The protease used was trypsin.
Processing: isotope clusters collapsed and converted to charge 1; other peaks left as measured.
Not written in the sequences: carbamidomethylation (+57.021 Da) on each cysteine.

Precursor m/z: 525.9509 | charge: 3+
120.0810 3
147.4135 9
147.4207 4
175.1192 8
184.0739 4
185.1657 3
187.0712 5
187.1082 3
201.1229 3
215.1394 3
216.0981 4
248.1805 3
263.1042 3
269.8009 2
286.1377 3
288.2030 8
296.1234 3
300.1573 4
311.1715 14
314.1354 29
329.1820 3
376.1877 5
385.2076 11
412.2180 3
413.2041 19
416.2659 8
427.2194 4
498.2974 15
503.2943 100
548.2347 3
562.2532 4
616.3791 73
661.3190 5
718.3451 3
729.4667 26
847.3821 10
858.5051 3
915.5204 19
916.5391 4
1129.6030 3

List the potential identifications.
ADIFDVGEIISQIR, probability 0.99

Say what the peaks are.
175.1192 (y_1) | 288.2030 (y_2) | 416.2659 (y_3) | 503.2943 (y_4) | 616.3791 (y_5) | 729.4667 (y_6) | 858.5051 (y_7) | 915.5204 (y_8) | 187.0712 (b_2) | 300.1573 (b_3) | 562.2532 (b_5) | 661.3190 (b_6) | 718.3451 (b_7) | 847.3821 (b_8) | 201.1229 (int(IS)) | 216.0981 (int(SQ)) | 263.1042 (int(FD)) | 286.1377 (int(VGE)) | 311.1715 (int(ISQ-H2O)) | 329.1820 (int(ISQ)) | 376.1877 (int(DIF)) | 120.0810 (imm F)

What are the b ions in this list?
b2, b3, b5, b6, b7 and b8.

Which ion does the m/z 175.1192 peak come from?
The m/z 175.1192 peak is y_1, meaning the last residue (R), charge 1+.